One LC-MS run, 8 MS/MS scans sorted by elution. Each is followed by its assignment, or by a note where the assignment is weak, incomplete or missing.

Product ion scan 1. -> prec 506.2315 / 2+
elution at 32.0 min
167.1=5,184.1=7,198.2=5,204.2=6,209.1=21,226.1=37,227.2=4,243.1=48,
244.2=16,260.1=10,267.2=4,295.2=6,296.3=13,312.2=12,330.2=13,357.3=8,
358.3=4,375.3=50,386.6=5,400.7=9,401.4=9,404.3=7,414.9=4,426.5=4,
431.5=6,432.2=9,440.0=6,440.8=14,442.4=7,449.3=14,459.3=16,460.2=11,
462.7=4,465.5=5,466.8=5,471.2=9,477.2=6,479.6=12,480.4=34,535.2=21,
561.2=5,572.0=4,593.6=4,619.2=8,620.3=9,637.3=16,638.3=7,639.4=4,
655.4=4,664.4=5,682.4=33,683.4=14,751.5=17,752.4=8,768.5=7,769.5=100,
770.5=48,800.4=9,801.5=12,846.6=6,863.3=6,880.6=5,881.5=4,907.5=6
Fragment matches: b2-17 = 226.1; b2 = 243.1; y2 = 260.1; b3-18 = 312.2; b3 = 330.2; y3-18 = 357.3; y3 = 375.3; y7^2+ or a4 = 449.3; b4-18 = 459.3; b4 = 477.2; y4 = 535.2; b5-18 = 619.2; b5-17 = 620.3; b5 = 637.3; b5 M+1 = 638.3; y5-18 = 664.4; y5 = 682.4; y5 M+1 = 683.4; y6-18 = 751.5; y6 = 769.5; y6 M+1 = 770.5
Proposed peptide: NQSFC[+57.0215]N[+0.9840]KI [99%]
Monoisotopic mass: 1010.4491 Da
Error: -0.7 ppm
Matched intensity: 59%
Taxon: Sus scrofa

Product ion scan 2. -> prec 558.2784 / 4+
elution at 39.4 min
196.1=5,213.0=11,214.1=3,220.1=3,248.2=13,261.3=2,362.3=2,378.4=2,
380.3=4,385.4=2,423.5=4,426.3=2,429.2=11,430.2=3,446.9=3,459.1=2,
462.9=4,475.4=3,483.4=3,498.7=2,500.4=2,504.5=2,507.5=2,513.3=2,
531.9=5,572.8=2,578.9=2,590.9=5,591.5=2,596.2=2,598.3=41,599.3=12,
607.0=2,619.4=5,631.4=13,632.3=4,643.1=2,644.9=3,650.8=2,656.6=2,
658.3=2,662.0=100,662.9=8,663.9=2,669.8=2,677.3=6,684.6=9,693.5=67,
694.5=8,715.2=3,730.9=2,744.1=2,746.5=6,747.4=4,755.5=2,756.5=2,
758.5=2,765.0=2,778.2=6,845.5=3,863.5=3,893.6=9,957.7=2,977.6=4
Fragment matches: a2 = 220.1; b2 = 248.2; y4 = 429.2; y4 M+1 = 430.2; y6 = 631.4; y6 M+1 = 632.3; y12^2+ = 644.9; y19^3+ = 662.0; y13-18^2+ = 684.6; y13^2+ = 693.5; y7 = 746.5; y7 M+1 = 747.4; b8 = 845.5; y8 = 893.6
Proposed peptide: SC[+57.0215]GGVLRDPPGKIFN[+0.9840]SDGPQK [85%]; else SC[+57.0215]GGVLRDPPGKIFNSDGPQ[+0.9840]K [10%]
Monoisotopic mass: 2229.0848 Da
Error: -0.1 ppm
Matched intensity: 55%

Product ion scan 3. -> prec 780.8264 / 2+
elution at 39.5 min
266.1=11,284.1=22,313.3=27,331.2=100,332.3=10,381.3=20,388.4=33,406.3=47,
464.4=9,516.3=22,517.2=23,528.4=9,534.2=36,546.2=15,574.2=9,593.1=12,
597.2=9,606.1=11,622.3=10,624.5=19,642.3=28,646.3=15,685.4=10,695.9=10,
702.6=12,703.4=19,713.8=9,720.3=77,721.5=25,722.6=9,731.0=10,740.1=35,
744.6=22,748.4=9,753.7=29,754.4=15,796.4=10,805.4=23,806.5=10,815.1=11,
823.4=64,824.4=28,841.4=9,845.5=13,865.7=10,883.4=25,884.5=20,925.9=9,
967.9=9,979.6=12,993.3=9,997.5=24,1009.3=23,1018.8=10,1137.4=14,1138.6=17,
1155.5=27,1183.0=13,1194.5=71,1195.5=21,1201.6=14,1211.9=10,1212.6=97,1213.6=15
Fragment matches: y2-18 = 331.2; y3-18 = 388.4; y3 = 406.3; y4-18 = 516.3; y4 = 534.2; b5-18 = 546.2; y5 = 720.3; b7-18 = 823.4; b7 = 841.4; y6 = 883.4; y7 = 997.5; b9-18 = 1137.4; b9 = 1155.5; b10-18 = 1194.5; y9 = 1201.6; b10 = 1212.6; b10 M+1 = 1213.6
Proposed peptide: ETEGM[+15.9949]NYWQGW[+15.9949]K [55%]

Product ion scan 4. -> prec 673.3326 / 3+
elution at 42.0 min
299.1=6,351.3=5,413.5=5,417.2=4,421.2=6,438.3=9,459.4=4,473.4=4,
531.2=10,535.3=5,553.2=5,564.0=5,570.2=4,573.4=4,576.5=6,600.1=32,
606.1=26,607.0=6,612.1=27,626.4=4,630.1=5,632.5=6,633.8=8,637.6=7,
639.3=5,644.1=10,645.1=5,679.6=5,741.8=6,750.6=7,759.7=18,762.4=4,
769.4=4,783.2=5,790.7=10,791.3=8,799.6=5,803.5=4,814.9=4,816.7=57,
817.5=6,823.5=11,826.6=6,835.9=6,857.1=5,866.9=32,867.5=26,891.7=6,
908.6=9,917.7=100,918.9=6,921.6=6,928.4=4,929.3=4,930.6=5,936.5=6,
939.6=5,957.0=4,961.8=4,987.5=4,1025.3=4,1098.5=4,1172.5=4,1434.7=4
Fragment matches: y4-17 = 421.2; y4 = 438.3; b9-18^2+ = 531.2; y15-18^3+ = 606.1; y15^3+ = 612.1; y10^2+ = 630.1; y12^2+ = 759.7; b13^2+ = 790.7; y13^2+ = 816.7; y14^2+ = 866.9; y15-18^2+ = 908.6; y15^2+ = 917.7; b16^2+ = 936.5; y8 = 939.6; b12-18 = 1434.7
Proposed peptide: ALTTNC[+57.0215]VW[+31.9898]TIEMKPGHK [70%]; else ALTTNC[+57.0215]VWTIEM[+31.9898]KPGHK [10%]

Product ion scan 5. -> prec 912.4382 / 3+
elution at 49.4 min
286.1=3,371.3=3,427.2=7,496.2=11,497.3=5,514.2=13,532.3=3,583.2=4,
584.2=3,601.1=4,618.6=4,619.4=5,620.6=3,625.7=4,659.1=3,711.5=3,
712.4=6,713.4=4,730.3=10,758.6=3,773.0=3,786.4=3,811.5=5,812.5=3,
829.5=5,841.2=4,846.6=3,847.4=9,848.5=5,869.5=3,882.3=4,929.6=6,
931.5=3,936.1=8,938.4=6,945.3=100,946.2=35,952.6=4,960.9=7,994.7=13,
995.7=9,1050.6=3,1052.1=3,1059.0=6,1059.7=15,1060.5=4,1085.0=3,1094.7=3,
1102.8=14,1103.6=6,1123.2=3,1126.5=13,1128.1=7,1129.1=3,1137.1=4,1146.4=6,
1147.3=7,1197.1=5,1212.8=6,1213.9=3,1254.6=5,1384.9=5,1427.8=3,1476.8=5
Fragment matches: no assignments
Proposed peptide: not identified

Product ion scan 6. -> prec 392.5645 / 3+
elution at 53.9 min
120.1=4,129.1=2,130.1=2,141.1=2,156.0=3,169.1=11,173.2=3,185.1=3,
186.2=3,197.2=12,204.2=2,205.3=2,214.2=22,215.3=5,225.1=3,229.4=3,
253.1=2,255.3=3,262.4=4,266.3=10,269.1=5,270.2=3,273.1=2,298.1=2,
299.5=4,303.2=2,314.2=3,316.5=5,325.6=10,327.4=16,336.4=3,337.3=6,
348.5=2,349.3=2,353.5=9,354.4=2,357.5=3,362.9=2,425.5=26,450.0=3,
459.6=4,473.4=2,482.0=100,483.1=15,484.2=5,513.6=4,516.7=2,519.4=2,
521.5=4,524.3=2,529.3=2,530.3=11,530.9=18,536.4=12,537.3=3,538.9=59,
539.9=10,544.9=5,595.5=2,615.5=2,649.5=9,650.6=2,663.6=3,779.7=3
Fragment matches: immonium F = 120.1; b2-17 = 197.2; b2 = 214.2; y5^2+ = 325.6; b3 = 327.4; y7^2+ = 425.5; y8^2+ = 482.0; y4 = 536.4; y4 M+1 = 537.3; y9^2+ = 538.9; y5 = 649.5; y5 M+1 = 650.6
Proposed peptide: VNLAELFK[+57.0215]GK [70%]

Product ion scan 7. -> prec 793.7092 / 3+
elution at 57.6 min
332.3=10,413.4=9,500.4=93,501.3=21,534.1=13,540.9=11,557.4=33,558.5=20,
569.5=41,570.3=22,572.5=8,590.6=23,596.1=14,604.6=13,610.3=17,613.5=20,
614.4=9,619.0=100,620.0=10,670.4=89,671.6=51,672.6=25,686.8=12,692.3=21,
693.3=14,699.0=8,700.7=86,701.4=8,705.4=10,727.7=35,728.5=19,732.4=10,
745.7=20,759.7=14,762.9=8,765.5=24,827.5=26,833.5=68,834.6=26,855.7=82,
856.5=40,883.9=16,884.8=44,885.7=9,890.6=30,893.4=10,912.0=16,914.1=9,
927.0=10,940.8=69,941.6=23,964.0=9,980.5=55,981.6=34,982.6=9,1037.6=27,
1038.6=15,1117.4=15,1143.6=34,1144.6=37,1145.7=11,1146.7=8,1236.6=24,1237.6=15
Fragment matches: y5 = 500.4; y5 M+1 = 501.3; b4 = 534.1; b10^2+ = 569.5; y10^2+ = 572.5; y6 = 613.5; y6 M+1 = 614.4; b11^2+ = 619.0; y7 = 670.4; b12^2+ = 700.7; y8 = 833.5; y8 M+1 = 834.6; b14^2+ = 855.7; b15^2+ = 883.9; b16^2+ = 940.8; y9 = 980.5; y9 M+1 = 981.6; y10 = 1143.6; b11 = 1236.6; b11 M+1 = 1237.6
Proposed peptide: DSH[+57.0215]HPASSFNVYFYGIPQGAK [15%]; else DSHH[+57.0215]PASSFNVYFYGIPQGAK [15%]; else D[+57.0215]SHHPASSFNVYFYGIPQGAK [5%]

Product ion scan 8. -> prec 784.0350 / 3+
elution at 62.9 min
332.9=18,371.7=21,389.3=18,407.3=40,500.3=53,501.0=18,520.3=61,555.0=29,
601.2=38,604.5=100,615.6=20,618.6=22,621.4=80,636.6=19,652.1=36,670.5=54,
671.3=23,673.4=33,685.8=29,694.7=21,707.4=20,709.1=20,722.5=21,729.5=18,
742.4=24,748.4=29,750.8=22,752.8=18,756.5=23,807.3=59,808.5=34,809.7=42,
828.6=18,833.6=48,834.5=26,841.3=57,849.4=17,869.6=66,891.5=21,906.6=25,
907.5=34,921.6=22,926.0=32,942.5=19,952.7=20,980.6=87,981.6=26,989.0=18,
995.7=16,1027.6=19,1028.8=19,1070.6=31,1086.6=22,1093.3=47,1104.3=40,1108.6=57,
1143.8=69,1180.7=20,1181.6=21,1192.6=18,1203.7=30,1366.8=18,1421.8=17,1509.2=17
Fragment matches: y5 = 500.3; b10^2+ = 555.0; b11^2+ = 604.5; y7 = 670.5; y7 M+1 = 671.3; b6 = 673.4; b12^2+ = 685.8; b7-18 = 742.4; y13^2+ = 752.8; y8 = 833.6; y8 M+1 = 834.5; b14^2+ = 841.3; b15^2+ = 869.6; b16^2+ = 926.0; y9 = 980.6; y9 M+1 = 981.6; y20^2+ = 1104.3; b10 = 1108.6; y10 = 1143.8
Proposed peptide: [+27.9949]-DSHHPASSFNVYFYGIPQGAK [55%]

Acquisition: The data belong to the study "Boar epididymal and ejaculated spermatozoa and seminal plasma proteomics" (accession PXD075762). organism=Sus scrofa domesticus. SDS protein extraction, SDS-PAGE (4-20%) cut into 20 bands, in-gel digestion, C18 zip-tip cleanup; nanoLC (PepMap C18 50 cm, 90 min gradient) on LTQ Orbitrap Velos, positive DDA top-20 CID. Experimental condition: strain: Pietrain; material: ejaculated spermatozoa; health: mature fertile; fraction: gel band 17; extract: SDS extraction, SDS-PAGE in-gel tryptic digest. Digestion of the proteins employed trypsin. These are CID spectra acquired on LTQ Orbitrap Velos. Fragment masses are of low resolution, good to about 0.5 m/z.